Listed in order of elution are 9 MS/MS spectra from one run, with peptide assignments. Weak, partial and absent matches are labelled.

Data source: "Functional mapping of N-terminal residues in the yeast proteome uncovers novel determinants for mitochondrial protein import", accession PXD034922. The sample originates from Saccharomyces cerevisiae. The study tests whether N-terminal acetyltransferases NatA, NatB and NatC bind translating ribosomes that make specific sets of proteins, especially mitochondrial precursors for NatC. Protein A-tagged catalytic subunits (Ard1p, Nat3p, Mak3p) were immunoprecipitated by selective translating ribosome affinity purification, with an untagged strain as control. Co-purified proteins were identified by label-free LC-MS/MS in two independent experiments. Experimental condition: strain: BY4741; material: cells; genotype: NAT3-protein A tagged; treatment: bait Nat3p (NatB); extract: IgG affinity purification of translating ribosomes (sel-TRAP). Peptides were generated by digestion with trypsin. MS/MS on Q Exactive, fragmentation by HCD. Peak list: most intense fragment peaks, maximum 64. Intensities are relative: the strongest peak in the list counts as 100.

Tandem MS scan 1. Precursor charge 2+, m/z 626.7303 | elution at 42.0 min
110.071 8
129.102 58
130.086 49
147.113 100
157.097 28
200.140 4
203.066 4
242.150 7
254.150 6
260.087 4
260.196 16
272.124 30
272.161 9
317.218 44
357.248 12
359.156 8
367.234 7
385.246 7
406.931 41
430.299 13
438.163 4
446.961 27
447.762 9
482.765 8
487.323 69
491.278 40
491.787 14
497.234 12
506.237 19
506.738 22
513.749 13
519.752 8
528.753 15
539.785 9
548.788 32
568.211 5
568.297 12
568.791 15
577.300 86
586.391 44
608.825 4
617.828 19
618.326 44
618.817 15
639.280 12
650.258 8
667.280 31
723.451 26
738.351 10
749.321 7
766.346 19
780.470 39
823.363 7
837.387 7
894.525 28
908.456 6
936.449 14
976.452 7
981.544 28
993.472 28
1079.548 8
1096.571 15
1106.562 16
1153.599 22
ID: no reliable match

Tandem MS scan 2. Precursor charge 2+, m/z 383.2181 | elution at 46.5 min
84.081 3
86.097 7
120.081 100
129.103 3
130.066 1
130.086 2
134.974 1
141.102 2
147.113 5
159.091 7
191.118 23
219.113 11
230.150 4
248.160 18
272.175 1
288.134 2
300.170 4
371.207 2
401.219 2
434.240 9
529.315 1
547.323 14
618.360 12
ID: FAKNGTK
Assignment confidence: moderate
Labelled peaks: 84.081 = immonium K-NH3; 120.081 = immonium F; 129.103 = y1-H2O; 130.086 = y1-NH3; 147.113 = y1; 191.118 = a2; 219.113 = b2; 230.150 = y2-H2O; 248.160 = y2; 401.219 = y4-H2O; 547.323 = y5; 618.360 = y6

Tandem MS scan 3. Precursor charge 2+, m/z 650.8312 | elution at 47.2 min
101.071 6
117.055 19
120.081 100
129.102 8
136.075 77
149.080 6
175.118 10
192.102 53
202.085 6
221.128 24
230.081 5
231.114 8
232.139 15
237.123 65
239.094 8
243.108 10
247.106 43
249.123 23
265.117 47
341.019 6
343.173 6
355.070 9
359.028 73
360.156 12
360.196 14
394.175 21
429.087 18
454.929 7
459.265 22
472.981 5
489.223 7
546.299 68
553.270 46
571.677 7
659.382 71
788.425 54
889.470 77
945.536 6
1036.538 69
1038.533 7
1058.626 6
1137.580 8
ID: none found

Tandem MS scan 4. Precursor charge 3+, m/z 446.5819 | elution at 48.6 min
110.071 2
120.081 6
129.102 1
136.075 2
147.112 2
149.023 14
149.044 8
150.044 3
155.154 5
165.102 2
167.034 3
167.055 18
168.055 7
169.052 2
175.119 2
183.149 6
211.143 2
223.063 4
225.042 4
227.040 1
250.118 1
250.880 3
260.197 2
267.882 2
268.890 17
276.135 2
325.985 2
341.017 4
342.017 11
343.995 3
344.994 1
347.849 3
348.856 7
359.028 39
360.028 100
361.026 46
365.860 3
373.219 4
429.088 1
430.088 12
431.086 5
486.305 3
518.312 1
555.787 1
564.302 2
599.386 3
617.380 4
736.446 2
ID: none found

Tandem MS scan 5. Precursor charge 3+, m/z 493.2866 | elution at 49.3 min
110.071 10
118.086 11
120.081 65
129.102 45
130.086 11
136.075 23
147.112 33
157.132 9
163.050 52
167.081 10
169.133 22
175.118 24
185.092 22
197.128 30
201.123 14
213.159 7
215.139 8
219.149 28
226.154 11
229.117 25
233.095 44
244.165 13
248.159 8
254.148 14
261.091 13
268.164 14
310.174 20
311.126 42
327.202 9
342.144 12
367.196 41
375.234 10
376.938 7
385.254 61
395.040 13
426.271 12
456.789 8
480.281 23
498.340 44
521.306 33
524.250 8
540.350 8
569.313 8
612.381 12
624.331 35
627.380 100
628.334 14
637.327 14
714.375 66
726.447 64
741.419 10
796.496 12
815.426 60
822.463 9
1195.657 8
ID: no confident match

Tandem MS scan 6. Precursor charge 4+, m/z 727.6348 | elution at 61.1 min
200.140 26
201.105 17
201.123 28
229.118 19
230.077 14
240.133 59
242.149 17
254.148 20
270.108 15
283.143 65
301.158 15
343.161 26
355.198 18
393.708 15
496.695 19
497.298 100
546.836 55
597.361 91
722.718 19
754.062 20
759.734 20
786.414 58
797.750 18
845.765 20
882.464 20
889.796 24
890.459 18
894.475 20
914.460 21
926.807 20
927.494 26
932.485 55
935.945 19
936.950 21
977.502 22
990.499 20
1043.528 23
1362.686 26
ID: unidentified

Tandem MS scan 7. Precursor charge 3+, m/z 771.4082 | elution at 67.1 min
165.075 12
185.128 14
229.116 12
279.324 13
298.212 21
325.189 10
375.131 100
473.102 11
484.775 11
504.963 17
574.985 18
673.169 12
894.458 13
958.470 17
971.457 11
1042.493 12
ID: LALVEAQDELQQLKEDINSR
Assignment confidence: low
Labelled peaks: 185.128 = b2; 298.212 = b3; 958.470 = y16 2+

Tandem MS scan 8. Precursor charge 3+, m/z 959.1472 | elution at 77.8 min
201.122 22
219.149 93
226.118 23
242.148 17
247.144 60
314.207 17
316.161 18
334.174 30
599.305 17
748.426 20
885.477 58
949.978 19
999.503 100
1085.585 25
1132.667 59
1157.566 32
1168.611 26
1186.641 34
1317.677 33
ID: not identified

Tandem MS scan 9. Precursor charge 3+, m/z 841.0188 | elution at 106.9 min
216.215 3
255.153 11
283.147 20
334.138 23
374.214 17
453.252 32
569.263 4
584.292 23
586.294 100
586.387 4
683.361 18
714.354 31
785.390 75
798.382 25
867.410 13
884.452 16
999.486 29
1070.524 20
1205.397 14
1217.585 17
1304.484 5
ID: no confident match